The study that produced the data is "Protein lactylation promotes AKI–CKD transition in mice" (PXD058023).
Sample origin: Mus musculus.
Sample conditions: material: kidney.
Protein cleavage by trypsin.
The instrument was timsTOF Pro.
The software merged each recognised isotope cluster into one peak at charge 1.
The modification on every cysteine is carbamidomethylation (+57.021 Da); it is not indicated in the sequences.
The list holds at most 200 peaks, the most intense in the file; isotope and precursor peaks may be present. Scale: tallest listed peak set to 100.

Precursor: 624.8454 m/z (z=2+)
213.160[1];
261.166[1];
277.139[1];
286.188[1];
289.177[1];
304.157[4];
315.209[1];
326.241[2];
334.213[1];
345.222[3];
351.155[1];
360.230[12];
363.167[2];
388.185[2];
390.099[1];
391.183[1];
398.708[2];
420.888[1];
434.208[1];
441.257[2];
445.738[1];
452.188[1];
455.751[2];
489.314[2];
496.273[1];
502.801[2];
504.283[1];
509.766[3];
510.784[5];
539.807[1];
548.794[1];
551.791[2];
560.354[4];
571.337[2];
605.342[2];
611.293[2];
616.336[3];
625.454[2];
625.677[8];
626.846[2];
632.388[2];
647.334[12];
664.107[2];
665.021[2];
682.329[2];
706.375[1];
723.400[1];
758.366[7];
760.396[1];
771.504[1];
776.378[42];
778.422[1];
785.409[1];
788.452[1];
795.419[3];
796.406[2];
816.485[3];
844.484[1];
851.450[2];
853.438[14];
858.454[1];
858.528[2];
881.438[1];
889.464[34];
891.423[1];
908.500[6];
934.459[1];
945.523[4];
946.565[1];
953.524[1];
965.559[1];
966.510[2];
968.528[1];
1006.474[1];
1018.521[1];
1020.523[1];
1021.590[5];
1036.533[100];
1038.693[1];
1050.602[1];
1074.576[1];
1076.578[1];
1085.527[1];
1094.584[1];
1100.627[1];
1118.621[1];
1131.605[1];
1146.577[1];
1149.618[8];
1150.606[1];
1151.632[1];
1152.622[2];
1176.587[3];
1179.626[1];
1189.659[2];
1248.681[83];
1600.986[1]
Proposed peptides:
- VLFLEK[hydroxyisobutyryl]EER [0.90]
Modifications: hydroxyisobutyrylation on K6 | Source protein: Amyloid beta A4 precursor protein-binding family B member 1-interacting protein (Apbb1ip, Q8R5A3) | Protein positions: 258-266 | Organism: Mus musculus | Precursor neutral mass: 1247.676 Da
What each peak is:
- y7, 1036.533
- prec, 1248.681
- y5, 776.378
- y6, 889.464
- y4, 647.334
- b3, 360.230
- y8, 1149.618
- y5-H2O, 758.366
- y2, 304.157
- b7, 945.523
- y7-H2O 2+, 509.766
- prec-NH3 2+, 616.336
- b6, 816.485
- b2, 213.160
- b8, 1074.576
- y7-H2O, 1018.521
- y8-H2O, 1131.605